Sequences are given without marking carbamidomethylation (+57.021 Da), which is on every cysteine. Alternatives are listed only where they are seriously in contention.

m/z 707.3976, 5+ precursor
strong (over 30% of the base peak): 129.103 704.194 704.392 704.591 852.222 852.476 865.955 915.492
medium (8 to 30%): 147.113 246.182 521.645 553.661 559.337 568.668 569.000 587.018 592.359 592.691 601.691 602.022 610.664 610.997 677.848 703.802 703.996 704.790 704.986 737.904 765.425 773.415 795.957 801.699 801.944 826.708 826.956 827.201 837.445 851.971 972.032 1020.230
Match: KTTPGFRLVEKYGLLVGGAASHRYDLGGLVMVK [90%]
PTMs: none; Chemical formula: C161H262N44O43S; Mass error: +3.6 ppm; Share of listed intensity explained: 63%; Bond coverage: 8 of 32; Species: Homo sapiens; Measured neutral mass: 3531.952 Da; Residues whose order the peaks leave open: K1-L14, G18-A19, S21-M31
Interpreted peaks:
ion	m/z
y1	147.113
y2	246.182
y13++	737.904
y14++	773.415
y16++	837.445
y17++	865.955
y18++	915.492
y18+++	610.664
y19++	972.032
b14++	795.957
b15+++	568.668
b16+++	601.691
y1-H2O	129.103
precursor-NH3^5	703.996
b15+++ M+1	569.000
b16+++ M+1	602.022
y18+++ M+1	610.997
precursor-NH3^5 M+1	704.194
precursor-NH3^5 M+2	704.392
precursor-NH3^5 M+3	704.591

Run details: The sample was taken from Homo sapiens. Digestion enzyme: trypsin. The fragments were produced by HCD.